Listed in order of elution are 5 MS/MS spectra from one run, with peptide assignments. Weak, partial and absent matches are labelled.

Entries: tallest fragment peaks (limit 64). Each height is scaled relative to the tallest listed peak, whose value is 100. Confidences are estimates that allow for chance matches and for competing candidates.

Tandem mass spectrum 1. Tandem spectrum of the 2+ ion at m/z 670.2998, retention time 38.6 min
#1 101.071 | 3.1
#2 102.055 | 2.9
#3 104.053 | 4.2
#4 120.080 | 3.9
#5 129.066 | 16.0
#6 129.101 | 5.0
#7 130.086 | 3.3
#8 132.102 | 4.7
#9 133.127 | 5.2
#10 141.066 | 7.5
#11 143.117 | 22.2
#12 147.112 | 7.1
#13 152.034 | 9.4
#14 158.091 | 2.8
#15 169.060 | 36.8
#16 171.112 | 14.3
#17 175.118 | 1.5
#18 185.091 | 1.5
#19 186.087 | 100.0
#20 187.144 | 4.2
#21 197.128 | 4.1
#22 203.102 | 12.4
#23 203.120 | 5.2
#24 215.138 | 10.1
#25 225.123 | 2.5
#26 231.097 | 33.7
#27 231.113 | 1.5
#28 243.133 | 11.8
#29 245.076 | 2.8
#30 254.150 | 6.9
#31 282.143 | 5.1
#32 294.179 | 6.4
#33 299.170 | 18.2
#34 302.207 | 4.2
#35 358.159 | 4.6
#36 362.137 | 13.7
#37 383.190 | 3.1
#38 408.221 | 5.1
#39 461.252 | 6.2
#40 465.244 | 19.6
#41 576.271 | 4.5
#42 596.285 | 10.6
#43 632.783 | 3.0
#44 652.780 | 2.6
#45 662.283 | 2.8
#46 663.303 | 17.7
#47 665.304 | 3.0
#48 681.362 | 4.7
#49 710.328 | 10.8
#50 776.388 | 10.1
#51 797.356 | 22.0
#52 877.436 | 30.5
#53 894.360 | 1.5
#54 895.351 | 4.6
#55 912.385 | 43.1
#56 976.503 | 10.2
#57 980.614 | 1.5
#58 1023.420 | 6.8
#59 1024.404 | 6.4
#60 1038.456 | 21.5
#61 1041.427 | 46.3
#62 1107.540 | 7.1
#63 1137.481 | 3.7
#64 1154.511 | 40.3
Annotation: 147.112 = y1 +K | 294.179 = y2 +F | 408.221 = y3 +N | 465.244 = y4 +G | 596.285 = y5 +M | 710.328 = y6 +N | 797.356 = y7 +S | 912.385 = y8 +D | 1041.427 = y9 +E | 1154.511 = y10 +L | 186.087 = b2 +GQ | 299.170 = b3 +L | 129.101 = y1-H2O | 130.086 = y1-NH3 | 895.351 = y8-NH3 | 1023.420 = y9-H2O | 1024.404 = y9-NH3 | 1137.481 = y10-NH3 | 632.783 = y11-H2O(2+) | 169.060 = b2-NH3 | 282.143 = b3-NH3 | 158.091 = a2 | 215.138 = internal LE-CO | 225.123 = internal LE-H2O | 243.133 = internal LE | 245.076 = internal ED | 358.159 = internal LED | 101.071 = Imm-Q | 102.055 = Imm-E | 104.053 = Imm-M | 120.080 = Imm-F
Likeliest peptide: GQLEDSNMGNFK
ID confidence: near certain
Other contenders: none
Mods: none
Molecular formula: C55H86N16O21S
Error: -1.8 ppm

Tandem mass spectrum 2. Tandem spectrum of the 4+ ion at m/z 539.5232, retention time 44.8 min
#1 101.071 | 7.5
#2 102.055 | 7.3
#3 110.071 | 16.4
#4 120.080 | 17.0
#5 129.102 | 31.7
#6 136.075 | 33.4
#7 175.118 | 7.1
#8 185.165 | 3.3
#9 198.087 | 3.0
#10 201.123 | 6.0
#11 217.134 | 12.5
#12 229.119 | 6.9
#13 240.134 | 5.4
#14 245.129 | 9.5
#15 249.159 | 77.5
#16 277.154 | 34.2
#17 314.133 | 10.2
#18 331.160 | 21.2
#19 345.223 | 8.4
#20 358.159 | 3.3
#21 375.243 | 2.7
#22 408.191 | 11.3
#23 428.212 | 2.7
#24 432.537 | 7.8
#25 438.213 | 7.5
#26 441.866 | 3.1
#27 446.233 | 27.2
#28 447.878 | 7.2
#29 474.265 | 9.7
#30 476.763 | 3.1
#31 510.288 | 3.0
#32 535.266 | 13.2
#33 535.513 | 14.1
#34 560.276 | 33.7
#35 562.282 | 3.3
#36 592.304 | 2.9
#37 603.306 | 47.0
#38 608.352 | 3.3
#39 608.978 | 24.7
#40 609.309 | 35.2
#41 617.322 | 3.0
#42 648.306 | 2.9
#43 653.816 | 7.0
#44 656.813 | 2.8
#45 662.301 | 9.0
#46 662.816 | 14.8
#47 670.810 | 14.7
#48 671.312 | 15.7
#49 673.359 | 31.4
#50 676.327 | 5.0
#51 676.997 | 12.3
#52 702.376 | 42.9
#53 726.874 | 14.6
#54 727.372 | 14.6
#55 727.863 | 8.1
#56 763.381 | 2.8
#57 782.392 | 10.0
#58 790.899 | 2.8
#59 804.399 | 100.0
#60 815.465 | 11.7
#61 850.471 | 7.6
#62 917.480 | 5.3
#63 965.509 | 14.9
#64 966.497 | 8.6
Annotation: 175.118 = y1 +R | 345.223 = y3 +VA | 474.265 = y4 +E | 603.306 = y5 +E | 702.376 = y6 +V | 815.465 = y7 +L | 476.763 = y8(2+) +H | 662.816 = y11(2+) +EQD | 726.874 = y12(2+) +K | 790.899 = y13(2+) +Q | 608.978 = y15(3+) +PF | 676.327 = y17(3+) +SD | 331.160 = b3 +KSD | 428.212 = b4 +P | 670.810 = b11(2+) | 653.816 = y11-H2O(2+) | 782.392 = y13-NH3(2+) | 314.133 = b3-NH3 | 662.301 = b11-NH3(2+) | 535.266 = precursor-NH3(4+) | 358.159 = internal VEE | 101.071 = Imm-Q | 102.055 = Imm-E | 110.071 = Imm-H | 120.080 = Imm-F | 535.513 = precursor-NH3(4+) isotope | 609.309 = y15(3+) isotope | 671.312 = b11(2+) isotope | 727.372 = y12(2+) isotope
Likeliest peptide: KSDPFQKEQDHLVEEVAR
ID confidence: near certain
Other contenders: none
Mods: none
Molecular formula: C93H147N27O32
Error: -3.2 ppm

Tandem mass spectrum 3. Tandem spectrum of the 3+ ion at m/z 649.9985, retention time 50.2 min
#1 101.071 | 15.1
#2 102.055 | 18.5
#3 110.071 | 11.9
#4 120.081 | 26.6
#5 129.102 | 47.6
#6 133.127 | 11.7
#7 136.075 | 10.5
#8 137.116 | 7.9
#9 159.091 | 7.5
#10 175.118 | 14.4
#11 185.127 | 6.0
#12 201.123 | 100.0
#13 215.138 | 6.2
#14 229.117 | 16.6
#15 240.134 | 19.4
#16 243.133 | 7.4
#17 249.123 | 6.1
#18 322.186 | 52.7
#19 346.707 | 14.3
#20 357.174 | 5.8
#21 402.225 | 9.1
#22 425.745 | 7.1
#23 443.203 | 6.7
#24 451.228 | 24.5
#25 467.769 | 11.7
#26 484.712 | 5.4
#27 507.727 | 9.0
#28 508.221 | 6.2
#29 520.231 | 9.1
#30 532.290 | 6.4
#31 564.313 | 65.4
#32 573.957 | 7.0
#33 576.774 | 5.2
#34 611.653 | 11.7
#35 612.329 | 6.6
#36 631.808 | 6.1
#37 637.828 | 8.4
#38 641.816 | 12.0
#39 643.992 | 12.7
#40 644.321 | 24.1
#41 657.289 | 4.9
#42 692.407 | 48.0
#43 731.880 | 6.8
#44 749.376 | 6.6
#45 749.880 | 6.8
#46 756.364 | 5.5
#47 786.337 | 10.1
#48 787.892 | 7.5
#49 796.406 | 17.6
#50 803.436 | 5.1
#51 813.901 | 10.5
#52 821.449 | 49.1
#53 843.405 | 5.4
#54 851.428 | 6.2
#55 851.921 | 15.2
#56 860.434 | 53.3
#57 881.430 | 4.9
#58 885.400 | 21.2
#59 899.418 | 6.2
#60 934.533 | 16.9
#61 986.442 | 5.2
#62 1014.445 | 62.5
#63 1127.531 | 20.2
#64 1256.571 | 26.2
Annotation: 175.118 = y1 +R | 322.186 = y2 +F | 451.228 = y3 +E | 564.313 = y4 +L | 692.407 = y5 +K | 346.707 = y5(2+) | 821.449 = y6 +E | 934.533 = y7 +I | 467.769 = y7(2+) | 532.290 = y8(2+) +E | 731.880 = y11(2+) +RNE | 796.406 = y12(2+) +E | 860.434 = y13(2+) +Q | 573.957 = y13(3+) | 611.653 = y14(3+) +I | 229.117 = b2 +DI | 357.174 = b3 +Q | 756.364 = b6 +ERN | 885.400 = b7 +E | 443.203 = b7(2+) | 1014.445 = b8 +E | 507.727 = b8(2+) | 1127.531 = b9 +I | 1256.571 = b10 +E | 749.376 = b12(2+) +KL | 813.901 = b13(2+) +E | 803.436 = y6-H2O | 402.225 = y6-H2O(2+) | 787.892 = y12-NH3(2+) | 851.428 = y13-H2O(2+) | 851.921 = y13-NH3(2+) | 201.123 = a2 | 643.992 = precursor-H2O(3+) | 644.321 = precursor-NH3(3+) | 215.138 = internal EI-CO | 243.133 = internal EI | 101.071 = Imm-Q | 102.055 = Imm-E | 120.081 = Imm-F | 749.880 = b12(2+) isotope
Likeliest peptide: DIQERNEEIEKLEFR
ID confidence: near certain
Other contenders: none
Mods: none
Molecular formula: C83H134N24O30
Error: +2.0 ppm

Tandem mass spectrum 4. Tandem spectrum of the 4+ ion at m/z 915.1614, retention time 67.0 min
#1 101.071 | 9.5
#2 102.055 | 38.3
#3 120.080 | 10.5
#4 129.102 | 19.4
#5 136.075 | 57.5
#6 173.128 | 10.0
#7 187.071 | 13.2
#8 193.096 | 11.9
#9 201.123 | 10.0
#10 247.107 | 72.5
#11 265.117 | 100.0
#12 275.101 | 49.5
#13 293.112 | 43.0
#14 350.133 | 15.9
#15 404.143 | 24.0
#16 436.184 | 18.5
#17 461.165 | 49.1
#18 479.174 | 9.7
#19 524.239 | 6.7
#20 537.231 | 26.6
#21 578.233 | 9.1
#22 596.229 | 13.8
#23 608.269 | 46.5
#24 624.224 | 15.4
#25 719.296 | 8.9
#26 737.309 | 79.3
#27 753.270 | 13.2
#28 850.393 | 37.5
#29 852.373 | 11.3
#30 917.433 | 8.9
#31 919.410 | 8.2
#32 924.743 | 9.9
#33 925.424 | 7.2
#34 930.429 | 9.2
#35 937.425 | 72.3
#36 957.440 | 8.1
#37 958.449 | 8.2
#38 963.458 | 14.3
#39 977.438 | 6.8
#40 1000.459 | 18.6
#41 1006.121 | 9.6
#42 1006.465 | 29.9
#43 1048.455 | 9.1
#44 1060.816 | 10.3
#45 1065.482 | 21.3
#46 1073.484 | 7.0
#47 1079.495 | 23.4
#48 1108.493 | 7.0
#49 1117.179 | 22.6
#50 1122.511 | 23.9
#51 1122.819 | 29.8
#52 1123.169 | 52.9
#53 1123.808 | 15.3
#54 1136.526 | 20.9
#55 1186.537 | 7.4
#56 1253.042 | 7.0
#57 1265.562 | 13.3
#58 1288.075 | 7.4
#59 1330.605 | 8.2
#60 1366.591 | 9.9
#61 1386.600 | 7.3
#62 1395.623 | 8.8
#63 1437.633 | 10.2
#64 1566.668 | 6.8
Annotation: 436.184 = y3 +C[Carbamidomethyl]EK | 537.231 = y4 +T | 608.269 = y5 +A | 737.309 = y6 +E | 850.393 = y7 +L | 937.425 = y8 +S | 1065.482 = y9 +Q | 1136.526 = y10 +A | 1265.562 = y11 +E | 1437.633 = y13 +AT | 1566.668 = y14 +E | 1186.537 = y21(2+) | 1006.121 = y27(3+) | 1079.495 = y29(3+) +GY | 293.112 = b2 +EY | 479.174 = b4 +EG | 129.102 = y1-H2O | 719.296 = y6-H2O | 919.410 = y8-H2O | 1048.455 = y9-NH3 | 524.239 = y9-H2O(2+) | 977.438 = y17-NH3(2+) | 275.101 = b2-H2O | 404.143 = b3-H2O | 461.165 = b4-H2O | 624.224 = b5-H2O | 753.270 = b6-H2O | 1253.042 = b22-NH3(2+) | 1288.075 = b23-H2O(2+) | 1395.623 = b25-H2O(2+) | 102.055 = a1 | 265.117 = a2 | 173.128 = internal SL-CO | 187.071 = internal EG | 201.123 = internal SL | 350.133 = internal YEG | 101.071 = Imm-Q | 120.080 = Imm-F | 136.075 = Imm-Y
Likeliest peptide: EYEGYEVESSLKDASFEKEATEAQSLEATC[Carbamidomethyl]EK
ID confidence: likely
Other contenders: EYEGYEVESSLKN[Deamidated]ASFEKEATEAQSLEATC[Carbamidomethyl]EK (long shot)

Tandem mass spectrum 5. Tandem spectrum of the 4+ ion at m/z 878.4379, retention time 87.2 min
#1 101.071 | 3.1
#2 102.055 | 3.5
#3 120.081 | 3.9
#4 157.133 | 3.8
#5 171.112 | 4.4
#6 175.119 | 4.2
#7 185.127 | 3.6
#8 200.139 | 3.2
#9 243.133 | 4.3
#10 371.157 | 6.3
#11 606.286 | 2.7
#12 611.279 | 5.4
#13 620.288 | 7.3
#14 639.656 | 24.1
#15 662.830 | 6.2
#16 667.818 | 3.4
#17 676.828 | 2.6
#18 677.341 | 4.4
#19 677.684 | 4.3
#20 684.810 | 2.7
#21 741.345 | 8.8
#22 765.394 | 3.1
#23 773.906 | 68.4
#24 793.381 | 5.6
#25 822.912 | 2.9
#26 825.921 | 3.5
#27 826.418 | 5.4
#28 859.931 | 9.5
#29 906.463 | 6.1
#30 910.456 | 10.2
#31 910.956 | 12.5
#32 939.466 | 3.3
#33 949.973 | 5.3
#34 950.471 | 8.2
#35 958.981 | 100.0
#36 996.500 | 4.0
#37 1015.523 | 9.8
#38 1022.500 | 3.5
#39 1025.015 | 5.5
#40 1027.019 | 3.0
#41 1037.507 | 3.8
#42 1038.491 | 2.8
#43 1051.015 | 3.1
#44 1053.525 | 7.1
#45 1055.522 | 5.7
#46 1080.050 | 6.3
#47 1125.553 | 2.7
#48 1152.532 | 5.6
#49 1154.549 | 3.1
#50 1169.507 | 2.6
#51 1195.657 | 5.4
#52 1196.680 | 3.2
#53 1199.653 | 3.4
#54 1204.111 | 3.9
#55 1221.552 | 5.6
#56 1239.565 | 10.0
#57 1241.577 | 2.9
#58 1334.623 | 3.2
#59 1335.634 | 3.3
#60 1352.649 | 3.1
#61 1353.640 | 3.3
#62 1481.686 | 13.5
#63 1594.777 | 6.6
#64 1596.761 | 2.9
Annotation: 175.119 = y1 +R | 773.906 = y12(2+) | 859.931 = y14(2+) +GD | 910.456 = y15(2+) +T | 958.981 = y16(2+) +P | 639.656 = y16(3+) | 1015.523 = y17(2+) +L | 1080.050 = y18(2+) +E | 185.127 = b2 +LA | 793.381 = b7 | 906.463 = b8 +I | 1037.507 = b9 +M | 1152.532 = b10 +D | 1239.565 = b11 +S | 620.288 = b11(2+) | 1352.649 = b12 +L | 676.828 = b12(2+) | 1481.686 = b13 +E | 741.345 = b13(2+) | 1594.777 = b14 +L | 765.394 = y12-NH3(2+) | 822.912 = y13-NH3(2+) | 949.973 = y16-H2O(2+) | 950.471 = y16-NH3(2+) | 1221.552 = b11-H2O | 611.279 = b11-H2O(2+) | 667.818 = b12-H2O(2+) | 157.133 = a2 | 243.133 = internal LE | 371.157 = internal PTGD | 101.071 = Imm-Q | 102.055 = Imm-E | 910.956 = y15(2+) isotope
Likeliest peptide: LAQDDLHIMDSLELPTGDPQYLTELAHYRR
ID confidence: very likely
Other contenders: none
Mods: none
Molecular formula: C154H240N42O50S
Error: -0.7 ppm

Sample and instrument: Organism: Homo sapiens. Sample details: extract: whole proteome; method: triplex SILAC (light/medium/heavy), basic reversed-phase fractionation, Q Exactive; silac mix: light lenalidomide 1 uM, medium lenalidomide 10 uM, heavy DMSO; fraction: 13. Peptides were generated by digestion with trypsin. Method used for fragmentation: HCD.